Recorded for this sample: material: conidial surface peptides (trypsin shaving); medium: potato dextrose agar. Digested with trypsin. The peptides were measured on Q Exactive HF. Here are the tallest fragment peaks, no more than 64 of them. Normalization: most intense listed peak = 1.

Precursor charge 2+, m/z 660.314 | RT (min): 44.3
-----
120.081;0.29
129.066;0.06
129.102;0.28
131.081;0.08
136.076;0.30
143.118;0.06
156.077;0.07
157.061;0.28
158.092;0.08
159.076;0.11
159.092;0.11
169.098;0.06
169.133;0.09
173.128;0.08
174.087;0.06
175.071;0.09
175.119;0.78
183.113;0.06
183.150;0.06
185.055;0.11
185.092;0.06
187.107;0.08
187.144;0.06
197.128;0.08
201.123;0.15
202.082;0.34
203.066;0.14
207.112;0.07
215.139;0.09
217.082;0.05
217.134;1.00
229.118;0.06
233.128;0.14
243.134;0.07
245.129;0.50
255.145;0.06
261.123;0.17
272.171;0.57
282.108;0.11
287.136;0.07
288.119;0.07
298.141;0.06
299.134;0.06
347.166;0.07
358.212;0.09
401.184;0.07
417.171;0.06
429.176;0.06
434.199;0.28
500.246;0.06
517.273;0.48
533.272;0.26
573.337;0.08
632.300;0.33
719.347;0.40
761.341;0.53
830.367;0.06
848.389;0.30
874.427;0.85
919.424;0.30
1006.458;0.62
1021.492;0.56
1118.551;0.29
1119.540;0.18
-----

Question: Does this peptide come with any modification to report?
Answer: No.

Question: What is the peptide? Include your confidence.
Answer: SNPFLEDNVER
Confidence: 99%
Other possibilities: -

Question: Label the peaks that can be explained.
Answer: y1 = 175.12, y4 = 517.27, y5 = 632.30, y6 = 761.34, y7 = 874.43, y8 = 1021.49, y9 = 1118.55, b2 = 202.08, b3 = 299.13, y1-NH3 = 158.09, y2-NH3 = 287.14, y4-NH3 = 500.25, b2-NH3 = 185.06, b3-NH3 = 282.11, b4-NH3 = 429.18, a2 = 174.09, internal PFL = 358.21, F immonium = 120.08

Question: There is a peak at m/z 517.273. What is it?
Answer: That peak, m/z 517.273, is y4: the last 4 residues (NVER), charge 1+.

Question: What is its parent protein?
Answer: Mannitol-1-phosphate 5-dehydrogenase (mpdA, Q4X1A4, Aspergillus fumigatus), residues 283 to 293; it is shared, with other genes numbering 2.

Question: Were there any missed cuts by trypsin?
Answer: Missed sites: 0.